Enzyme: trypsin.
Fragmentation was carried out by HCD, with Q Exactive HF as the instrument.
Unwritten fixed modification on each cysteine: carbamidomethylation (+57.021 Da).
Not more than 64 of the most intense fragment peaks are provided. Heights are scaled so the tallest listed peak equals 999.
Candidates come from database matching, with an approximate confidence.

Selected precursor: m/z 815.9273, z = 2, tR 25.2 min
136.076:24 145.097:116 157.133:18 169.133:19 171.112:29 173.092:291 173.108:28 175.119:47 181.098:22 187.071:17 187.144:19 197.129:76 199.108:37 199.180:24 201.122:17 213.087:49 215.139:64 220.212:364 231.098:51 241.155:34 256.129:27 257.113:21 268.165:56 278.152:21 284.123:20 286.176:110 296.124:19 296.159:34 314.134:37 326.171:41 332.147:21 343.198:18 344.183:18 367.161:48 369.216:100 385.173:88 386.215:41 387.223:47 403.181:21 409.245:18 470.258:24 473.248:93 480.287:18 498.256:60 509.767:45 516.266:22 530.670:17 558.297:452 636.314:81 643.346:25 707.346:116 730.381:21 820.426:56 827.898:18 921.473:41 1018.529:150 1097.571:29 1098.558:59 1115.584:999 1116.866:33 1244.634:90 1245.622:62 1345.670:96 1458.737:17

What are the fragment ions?
y1 at 175.119 | y3 at 386.215 | y4 at 473.248 | y5 at 636.314 | y6 at 707.346 | y7 at 820.426 | y8 at 921.473 | y9 at 1018.529 | y9^2 at 509.767 | y10 at 1115.584 | y10^2 at 558.297 | y11 at 1244.634 | y12 at 1345.670 | y13 at 1458.737 | b2 at 173.092 | b3 at 286.176 | b4 at 387.223 | b5 at 516.266 | b12 at 1245.622 | y10-H2O at 1097.571 | y10-NH3 at 1098.558 | b3-H2O at 268.165 | b4-H2O at 369.216 | b5-H2O at 498.256 | a2 at 145.097 | internal PT-CO at 171.112 | internal PT-H2O at 181.098 | internal LT-CO at 187.144 | internal LT-H2O at 197.129 | internal PT at 199.108 | internal TE-H2O at 213.087 | internal LT at 215.139 | internal TE at 231.098 | internal PPT-H2O at 278.152 | internal PPT at 296.159 | internal LTE-H2O at 326.171 | internal LTE at 344.183 | internal PPTL at 409.245 | internal PPTLAY at 643.346 | immonium Y at 136.076

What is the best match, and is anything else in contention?
TALTEPPTLAYSPNR, probability 0.99

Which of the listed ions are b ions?
b2, b3, b4, b5 and b12.

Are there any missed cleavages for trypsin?
No missed sites.